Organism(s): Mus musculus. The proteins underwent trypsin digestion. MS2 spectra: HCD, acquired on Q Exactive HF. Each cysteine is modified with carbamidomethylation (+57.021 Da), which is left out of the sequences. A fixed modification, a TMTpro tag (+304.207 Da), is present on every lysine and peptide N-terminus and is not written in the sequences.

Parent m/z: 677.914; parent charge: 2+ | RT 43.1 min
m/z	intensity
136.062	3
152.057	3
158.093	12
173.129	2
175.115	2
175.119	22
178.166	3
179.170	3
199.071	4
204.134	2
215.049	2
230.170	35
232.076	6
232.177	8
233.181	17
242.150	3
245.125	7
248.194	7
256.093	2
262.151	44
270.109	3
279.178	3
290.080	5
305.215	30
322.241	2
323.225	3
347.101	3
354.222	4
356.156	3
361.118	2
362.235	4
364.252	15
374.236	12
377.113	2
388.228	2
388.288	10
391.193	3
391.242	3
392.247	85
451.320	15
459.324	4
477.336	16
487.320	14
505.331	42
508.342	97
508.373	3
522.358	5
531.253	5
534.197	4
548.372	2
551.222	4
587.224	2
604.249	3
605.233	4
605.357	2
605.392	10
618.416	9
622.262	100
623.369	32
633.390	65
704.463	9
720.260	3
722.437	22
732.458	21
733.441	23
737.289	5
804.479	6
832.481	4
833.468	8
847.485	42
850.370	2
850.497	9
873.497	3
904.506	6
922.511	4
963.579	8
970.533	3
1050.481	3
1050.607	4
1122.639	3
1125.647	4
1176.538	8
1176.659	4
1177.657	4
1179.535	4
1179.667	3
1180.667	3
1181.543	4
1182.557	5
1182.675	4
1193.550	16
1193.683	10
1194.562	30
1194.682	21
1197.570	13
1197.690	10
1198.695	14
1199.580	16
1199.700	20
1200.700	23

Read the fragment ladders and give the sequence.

Precursor m/z 677.914, charge 2+, neutral mass 1353.813 Da.

y-ion series, C-terminus onward, starting at 19.018 (water plus a proton):
y1 451.320: +432.302 = K(+304.21)
y2 508.342: +57.022 = G
y3 623.369: +115.027 = D
y4 722.437: +99.068 = V
y5 850.497: +128.060 = Q
y6 963.579: +113.082 = L/I
Intact peptide (MH+) less the final y ion: 391.24 = S with the terminal +304.21

b series, N-terminal residue first, counted from a proton (1.007):
b1 392.247: +391.240 = S with the terminal +304.21
b2 505.331: +113.084 = L/I
b3 633.390: +128.059 = Q
b4 732.458: +99.068 = V
b5 847.485: +115.027 = D
b6 904.506: +57.021 = G
From the end of the b ladder to the whole peptide (MH+, less water): 432.30 = K(+304.21)

Answer: the peptide is SIQVDGK, with calculated mass 1353.811 Da. Caveat: nothing in these steps tells L from I.

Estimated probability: 95%
Ion assignments: 242.150 -> internal-IQ, 305.215 -> intact tag, 364.252 -> a1, 392.247 -> b1, 451.320 -> y1, 477.336 -> a2, 487.320 -> b2-H2O, 505.331 -> b2, 508.342 -> y2, 605.357 -> y3-H2O, 605.392 -> a3, 623.369 -> y3, 633.390 -> b3, 704.463 -> a4, 722.437 -> y4, 732.458 -> b4, 832.481 -> y5-H2O, 833.468 -> y5-NH3, 847.485 -> b5, 850.497 -> y5, 904.506 -> b6, 963.579 -> y6